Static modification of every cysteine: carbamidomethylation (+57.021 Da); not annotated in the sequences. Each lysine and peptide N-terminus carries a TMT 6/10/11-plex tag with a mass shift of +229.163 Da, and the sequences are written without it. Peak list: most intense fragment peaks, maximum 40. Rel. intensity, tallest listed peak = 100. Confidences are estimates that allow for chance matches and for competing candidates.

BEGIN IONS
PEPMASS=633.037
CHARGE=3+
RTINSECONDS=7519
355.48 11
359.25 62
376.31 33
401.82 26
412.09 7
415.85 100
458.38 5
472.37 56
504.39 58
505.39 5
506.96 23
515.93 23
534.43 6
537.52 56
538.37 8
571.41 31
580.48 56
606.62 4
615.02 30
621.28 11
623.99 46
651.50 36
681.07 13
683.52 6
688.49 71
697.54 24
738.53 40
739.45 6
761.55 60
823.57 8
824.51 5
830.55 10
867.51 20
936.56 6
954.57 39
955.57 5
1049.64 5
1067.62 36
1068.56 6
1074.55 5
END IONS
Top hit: GIHPT(-h2o)IISESFQK
Assignment confidence: 0.85
Bond coverage: 8 of 12
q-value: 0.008
Protein match: T-complex protein 1 subunit delta (CCT4, P50991)
Organism: Homo sapiens
Fragment annotation:
359.25,b5^2+ or y1-17
376.31,y1
415.85,b6^2+
472.37,b7^2+
504.39,y2
505.39,y2 M+1
506.96,b8-18^2+
515.93,b8^2+
534.43,y7^2+
537.52,b3
538.37,b3 M+1
571.41,b9-18^2+
580.48,b9^2+
615.02,b10-18^2+
623.99,b10^2+
651.50,y3
681.07,y10^2+
688.49,b11-18^2+
697.54,b11^2+
738.53,y4
739.45,y4 M+1
761.55,b12^2+
830.55,b6
867.51,y5
936.56,y6-18
954.57,y6
955.57,y6 M+1
1049.64,y7-18
1067.62,y7
1068.56,y7 M+1

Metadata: The material is from Homo sapiens. Sample details: run type: fraction series; strain: Jurkat; material: cells; health: T-cell acute lymphoblastic leukemia cell line; time: 4 hours; tmt channels: vehicle (DMSO) x3, ALV1 1 µM, ALV2 1 µM; fraction: 21. The protease here was trypsin. Acquisition details: instrument Orbitrap Fusion Lumos, fragmentation CID. Fragment masses are of low resolution, good to about 0.5 m/z.